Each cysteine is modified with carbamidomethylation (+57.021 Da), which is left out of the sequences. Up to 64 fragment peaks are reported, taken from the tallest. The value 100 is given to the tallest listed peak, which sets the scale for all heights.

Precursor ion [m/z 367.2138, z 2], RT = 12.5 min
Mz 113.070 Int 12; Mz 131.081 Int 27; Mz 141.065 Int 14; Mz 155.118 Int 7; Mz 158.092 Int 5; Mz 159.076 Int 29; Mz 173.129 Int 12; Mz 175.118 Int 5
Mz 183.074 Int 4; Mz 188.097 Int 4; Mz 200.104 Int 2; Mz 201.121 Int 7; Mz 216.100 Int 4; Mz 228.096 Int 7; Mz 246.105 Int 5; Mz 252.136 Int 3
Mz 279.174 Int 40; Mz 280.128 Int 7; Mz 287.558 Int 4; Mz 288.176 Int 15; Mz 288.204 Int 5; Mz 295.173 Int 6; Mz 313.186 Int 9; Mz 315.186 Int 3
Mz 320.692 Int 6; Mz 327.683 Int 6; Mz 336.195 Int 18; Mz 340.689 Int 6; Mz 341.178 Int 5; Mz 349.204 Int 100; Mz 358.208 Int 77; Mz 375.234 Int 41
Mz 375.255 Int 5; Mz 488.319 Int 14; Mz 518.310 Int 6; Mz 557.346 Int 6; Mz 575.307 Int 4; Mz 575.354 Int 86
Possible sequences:
1. GTSLSIR (0.95)
PTMs: none
Theoretical neutral mass: 732.4130 Da
Neutral mass: 732.413 Da
Ion assignments:
- 131.081: a2
- 141.065: b2-H2O
- 158.092: y1-NH3
- 159.076: b2
- 173.129: internal SL-CO
- 175.118: y1
- 201.121: internal SL
- 228.096: b3-H2O
- 246.105: b3
- 279.174: y5-H2O++
- 288.176: y5++
- 288.204: y2
- 341.178: b4-H2O
- 358.208: precursor-H2O++
- 375.234: y3
- 488.319: y4
- 557.346: y5-H2O
- 575.354: y5

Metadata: Sample source (organism): Homo sapiens. The sample: strain: SH-SY5Y; material: culture medium (secretome); differentiation: retinoic acid and BDNF; treatment: none; medium: DMEM with 10% FBS; method: nanoLC ZenoTOF 7600 DDA. The enzyme used for digestion was trypsin. Fragmentation method: HCD.